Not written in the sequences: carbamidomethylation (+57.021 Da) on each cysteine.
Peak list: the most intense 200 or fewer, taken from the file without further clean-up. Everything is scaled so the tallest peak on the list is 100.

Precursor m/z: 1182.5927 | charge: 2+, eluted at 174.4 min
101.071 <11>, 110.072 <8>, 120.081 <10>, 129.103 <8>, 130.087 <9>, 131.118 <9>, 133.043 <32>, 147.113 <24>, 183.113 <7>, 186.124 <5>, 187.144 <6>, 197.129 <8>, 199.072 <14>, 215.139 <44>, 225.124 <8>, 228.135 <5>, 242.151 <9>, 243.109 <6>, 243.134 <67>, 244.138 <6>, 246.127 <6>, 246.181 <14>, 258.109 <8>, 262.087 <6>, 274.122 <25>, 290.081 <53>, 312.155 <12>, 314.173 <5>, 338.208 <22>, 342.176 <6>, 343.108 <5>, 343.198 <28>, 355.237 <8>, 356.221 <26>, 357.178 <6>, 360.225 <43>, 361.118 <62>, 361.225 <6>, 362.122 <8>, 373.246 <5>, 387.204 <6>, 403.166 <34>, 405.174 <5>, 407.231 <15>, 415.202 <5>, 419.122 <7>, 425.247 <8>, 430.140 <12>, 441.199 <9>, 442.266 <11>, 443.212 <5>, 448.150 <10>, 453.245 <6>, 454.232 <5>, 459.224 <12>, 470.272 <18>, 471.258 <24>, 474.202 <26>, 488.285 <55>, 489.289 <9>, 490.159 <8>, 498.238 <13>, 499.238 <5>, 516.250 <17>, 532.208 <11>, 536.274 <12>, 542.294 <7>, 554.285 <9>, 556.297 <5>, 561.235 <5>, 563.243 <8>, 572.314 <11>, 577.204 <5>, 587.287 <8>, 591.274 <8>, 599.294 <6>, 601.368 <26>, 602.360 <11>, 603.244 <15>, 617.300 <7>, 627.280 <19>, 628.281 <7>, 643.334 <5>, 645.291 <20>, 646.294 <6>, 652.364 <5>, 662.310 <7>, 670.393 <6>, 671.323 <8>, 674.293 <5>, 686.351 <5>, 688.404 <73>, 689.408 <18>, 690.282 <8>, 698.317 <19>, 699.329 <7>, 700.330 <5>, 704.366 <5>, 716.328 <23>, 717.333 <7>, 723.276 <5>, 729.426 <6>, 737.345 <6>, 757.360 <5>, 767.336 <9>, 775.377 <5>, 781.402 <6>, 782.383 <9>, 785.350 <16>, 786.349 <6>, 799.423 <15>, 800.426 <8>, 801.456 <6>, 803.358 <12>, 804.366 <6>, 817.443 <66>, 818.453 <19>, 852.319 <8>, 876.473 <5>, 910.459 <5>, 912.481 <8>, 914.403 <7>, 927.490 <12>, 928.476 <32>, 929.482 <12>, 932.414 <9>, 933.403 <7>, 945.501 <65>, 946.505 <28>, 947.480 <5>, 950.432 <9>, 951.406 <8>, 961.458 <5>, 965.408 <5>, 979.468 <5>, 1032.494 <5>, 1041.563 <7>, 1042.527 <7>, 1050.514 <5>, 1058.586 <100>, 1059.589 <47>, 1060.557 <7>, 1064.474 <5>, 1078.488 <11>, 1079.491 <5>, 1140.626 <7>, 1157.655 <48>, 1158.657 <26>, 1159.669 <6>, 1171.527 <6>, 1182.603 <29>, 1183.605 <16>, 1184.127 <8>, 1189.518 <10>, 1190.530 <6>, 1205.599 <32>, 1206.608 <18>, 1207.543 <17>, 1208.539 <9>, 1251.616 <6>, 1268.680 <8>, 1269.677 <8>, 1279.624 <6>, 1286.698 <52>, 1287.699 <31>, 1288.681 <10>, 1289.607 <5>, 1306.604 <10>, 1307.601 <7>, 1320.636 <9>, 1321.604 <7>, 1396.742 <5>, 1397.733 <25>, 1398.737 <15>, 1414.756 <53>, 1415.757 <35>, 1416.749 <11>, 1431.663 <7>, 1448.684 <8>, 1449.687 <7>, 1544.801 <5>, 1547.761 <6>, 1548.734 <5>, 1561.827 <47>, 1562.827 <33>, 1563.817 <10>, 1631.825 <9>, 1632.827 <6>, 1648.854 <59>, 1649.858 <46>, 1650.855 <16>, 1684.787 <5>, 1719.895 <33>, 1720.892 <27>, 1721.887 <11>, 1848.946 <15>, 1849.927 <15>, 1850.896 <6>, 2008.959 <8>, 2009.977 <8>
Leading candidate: ELLCEASFQEVLQESIQNVK (almost certain, 99%)
Modifications: only the fixed ones
Precursor mass error: +1.3 ppm
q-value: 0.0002
Order taken from the database: E1-L2
Fragment assignments:
y9	1058.59
y6	688.40
b2	243.13
y7	817.44
y8	945.50
int CEA	361.12
y14	1648.85
y4	488.29
y12	1414.76
int CE	290.08
y11	1286.70
y10	1157.66
y13	1561.83
y9 13C	1059.59
y14 13C	1649.86
a2	215.14
y3	360.23
y12 13C	1415.76
int LCE	403.17
y15	1719.90
y13 13C	1562.83
y8-NH3	928.48
imm C(cam)	133.04
y11 13C	1287.70
y8 13C	946.51
y3-NH3	343.20
y15 13C	1720.89
b3	356.22
y10 13C	1158.66
int LCEA	474.20
y5	601.37
y12-NH3	1397.73
int LC	274.12
y4-NH3	471.26
y1	147.11
b6	716.33
b3-H2O	338.21
b5	645.29
y7 13C	818.45
b5-H2O	627.28
b6-H2O	698.32
y6 13C	689.41
y4-H2O	470.27
b4	516.25
b10	1207.54
y14 13C2	1650.86
b7-H2O	785.35
y7-H2O	799.42
y16	1848.95
y12-NH3 13C	1398.74
y2	246.18
b4-H2O	498.24
b7	803.36
y8-NH3 13C	929.48
y8-H2O	927.49
y15 13C2	1721.89
imm Q	101.07
y12 13C2	1416.75
b9	1078.49
imm F	120.08
b11	1306.60
y13 13C2	1563.82
int CEAS	448.15
b10-H2O	1189.52
y1-NH3	130.09
b8	950.43
int LQ	242.15
b8-H2O	932.41
y4 13C	489.29
b10 13C	1208.54
y14-NH3	1631.83
y11-NH3	1269.68
b2-H2O	225.12
y11-H2O	1268.68
int CEA 13C	362.12
y17	2008.96
y7-H2O 13C	800.43
y17 13C	2009.98
int QE	258.11
y1-H2O	129.10
y9-NH3	1041.56
y10-NH3	1140.63
b5-H2O 13C	628.28
a5	617.30
b6 13C	717.33
b11 13C	1307.60
int CE-CO	262.09
y3 13C	361.23
y10 13C2	1159.67
b10-H2O 13C	1190.53
int QEV	357.18
int QN	243.11
y14-NH3 13C	1632.83
int LLC	387.20
int QNV	342.18
b7 13C	804.37
b2 13C	244.14
int LC-CO	246.13
b7-H2O 13C	786.35
b5 13C	646.29
y6-H2O	670.39
y13-NH3	1544.80
b4-H2O 13C	499.24
y12-H2O	1396.74
b9 13C	1079.49
int CEA-H2O	343.11

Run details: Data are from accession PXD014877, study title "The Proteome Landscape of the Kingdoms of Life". Conditions of this sample: organism: Gallus gallus; fraction: high-pH fraction 7. Proteolysis was carried out with trypsin. Setup: Q Exactive, HCD.